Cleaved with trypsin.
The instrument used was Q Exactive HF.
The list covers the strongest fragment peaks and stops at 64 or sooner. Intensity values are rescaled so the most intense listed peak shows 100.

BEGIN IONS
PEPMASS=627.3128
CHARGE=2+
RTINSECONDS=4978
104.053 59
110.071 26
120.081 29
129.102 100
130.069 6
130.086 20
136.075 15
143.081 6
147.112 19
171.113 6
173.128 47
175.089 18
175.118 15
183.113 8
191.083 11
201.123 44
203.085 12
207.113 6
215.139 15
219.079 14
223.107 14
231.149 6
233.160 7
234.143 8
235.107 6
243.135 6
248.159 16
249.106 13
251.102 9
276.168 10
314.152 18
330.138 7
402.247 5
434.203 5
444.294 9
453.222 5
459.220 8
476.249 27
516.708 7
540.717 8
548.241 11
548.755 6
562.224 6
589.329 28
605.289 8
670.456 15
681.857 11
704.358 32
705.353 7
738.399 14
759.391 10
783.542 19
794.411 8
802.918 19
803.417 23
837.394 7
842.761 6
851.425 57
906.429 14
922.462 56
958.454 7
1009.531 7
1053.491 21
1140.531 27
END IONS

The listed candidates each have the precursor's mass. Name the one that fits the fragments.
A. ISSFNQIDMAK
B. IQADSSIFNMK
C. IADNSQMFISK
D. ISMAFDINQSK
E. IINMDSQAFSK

D
The b and y ion matches total 5 for A, 2 for B, 3 for C, 10 for D and 3 for E.

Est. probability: 99%
Peak assignments:
ion	m/z
y1-H2O	129.10
imm(M)	104.05
y7	851.43
y8	922.46
a2	173.13
b2	201.12
y6	704.36
imm(F)	120.08
y5	589.33
y4	476.25
y10	1140.53
y9	1053.49
y1-NH3	130.09
y1	147.11
internal-MA-CO	175.09
b3-H2O	314.15
internal-SM	219.08
internal-MA	203.09
internal-SM-CO	191.08
b2-H2O	183.11
y2	234.14
y4-NH3	459.22
internal-NQS	330.14
y8-NH3^2	453.22